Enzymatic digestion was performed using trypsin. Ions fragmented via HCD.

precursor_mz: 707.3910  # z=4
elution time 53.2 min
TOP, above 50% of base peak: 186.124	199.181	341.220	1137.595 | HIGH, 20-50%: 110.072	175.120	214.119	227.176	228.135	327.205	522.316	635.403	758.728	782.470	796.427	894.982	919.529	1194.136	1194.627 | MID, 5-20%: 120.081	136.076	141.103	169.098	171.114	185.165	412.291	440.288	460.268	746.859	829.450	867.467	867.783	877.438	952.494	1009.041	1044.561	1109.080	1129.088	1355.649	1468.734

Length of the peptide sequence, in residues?
25 amino acid residues.

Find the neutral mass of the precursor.
Neutral mass: 2825.535 Da; formula: (m/z − 1.00728) × 4.

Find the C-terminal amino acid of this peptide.
R = arginine.

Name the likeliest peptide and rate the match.
IINVIGEAIDERGPITTDHFLPIHR (very likely)

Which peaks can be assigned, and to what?
110.072 imm. H, 120.081 imm. F, 171.114 internal IG, 175.120 y1, 186.124 internal NV-CO, 199.181 a2, 214.119 internal NV, 227.176 b2, 228.135 internal IN, 327.205 internal INV, 341.220 b3, 412.291 a4, 440.288 b4, 460.268 y7^2, 522.316 y4, 635.403 y5, 758.728 y20^3, 782.470 y6, 796.427 y21^3, 829.450 y22^3, 867.467 y23^3, 894.982 y15^2, 919.529 y7, 952.494 y16^2, 1009.041 y17^2, 1044.561 y18^2, 1109.080 y19^2, 1129.088 y20-NH3^2, 1137.595 y20^2, 1194.136 y21^2, 1194.627 y21^2 13C